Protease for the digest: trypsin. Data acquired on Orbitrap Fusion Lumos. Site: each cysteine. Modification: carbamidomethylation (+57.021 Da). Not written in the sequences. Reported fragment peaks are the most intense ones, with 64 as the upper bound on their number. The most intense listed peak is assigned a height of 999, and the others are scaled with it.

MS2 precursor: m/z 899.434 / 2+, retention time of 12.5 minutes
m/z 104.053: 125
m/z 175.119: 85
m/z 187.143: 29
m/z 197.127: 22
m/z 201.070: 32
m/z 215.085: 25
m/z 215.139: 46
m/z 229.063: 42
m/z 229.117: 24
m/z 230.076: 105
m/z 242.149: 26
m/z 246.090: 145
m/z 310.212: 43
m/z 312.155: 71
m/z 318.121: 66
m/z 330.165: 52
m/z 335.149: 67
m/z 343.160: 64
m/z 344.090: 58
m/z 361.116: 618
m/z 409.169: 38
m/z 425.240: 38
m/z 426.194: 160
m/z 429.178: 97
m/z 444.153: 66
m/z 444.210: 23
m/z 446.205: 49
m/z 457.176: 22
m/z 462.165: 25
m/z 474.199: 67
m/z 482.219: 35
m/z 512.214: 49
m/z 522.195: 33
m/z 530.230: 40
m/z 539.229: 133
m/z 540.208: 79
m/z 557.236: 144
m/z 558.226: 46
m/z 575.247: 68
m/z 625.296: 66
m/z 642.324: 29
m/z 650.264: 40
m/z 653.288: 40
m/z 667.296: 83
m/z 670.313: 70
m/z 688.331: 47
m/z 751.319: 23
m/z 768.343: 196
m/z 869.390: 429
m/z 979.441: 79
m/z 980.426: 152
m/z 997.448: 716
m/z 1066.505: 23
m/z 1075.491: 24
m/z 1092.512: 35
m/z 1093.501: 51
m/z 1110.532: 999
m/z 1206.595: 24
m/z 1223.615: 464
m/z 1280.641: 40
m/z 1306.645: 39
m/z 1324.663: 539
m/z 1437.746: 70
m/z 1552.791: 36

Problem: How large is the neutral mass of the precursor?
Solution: Applying (m/z − 1.00728) × 2 yields 1796.853 Da.

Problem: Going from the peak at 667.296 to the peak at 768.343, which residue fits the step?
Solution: A gap of 101.047 fits threonine (T), residue mass 101.048.

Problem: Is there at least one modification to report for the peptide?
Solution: No modification to report.

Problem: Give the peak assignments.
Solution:
1110.53	y9
997.45	y8
361.12	b3
1324.66	y11
1223.62	y10
869.39	y7
768.34	y6
426.19	y7-18(2+)
980.43	y8-17
246.09	b2
557.24	b5-18
104.05	imm. M
230.08	internal ND
175.12	y1
667.30	y5
979.44	y8-18
312.16	internal DLT-18
1437.75	y12
575.25	b5
335.15	y2
474.20	b4
318.12	y2-17
343.16	internal NDL
344.09	b3-17
330.17	internal DLT
1093.50	y9-17
446.21	a4
688.33	b6
215.14	internal LT
558.23	b5-17
229.06	b2-17
650.26	y5-17
1306.65	y11-18
1092.51	y9-18
482.22	y3
187.14	internal LT-28
242.15	internal IQ
229.12	internal DL
1206.60	y10-17
444.21	internal NDLT
751.32	y6-17
197.13	internal LT-18
457.18	b4-17

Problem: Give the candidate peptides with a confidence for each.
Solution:
#1 MNDLTIIQTTQGFCR [99%]

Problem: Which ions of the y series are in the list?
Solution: y1, y2, y3, y5, y6, y7, y8, y9, y10, y11 and y12.

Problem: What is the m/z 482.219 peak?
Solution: The signal at m/z 482.219 corresponds to y3, namely the last 3 residues (FCR), charge 1+.

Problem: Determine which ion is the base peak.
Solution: mz=1110.532; ion=y9; description=the last 9 residues (IQTTQGFCR), charge 1+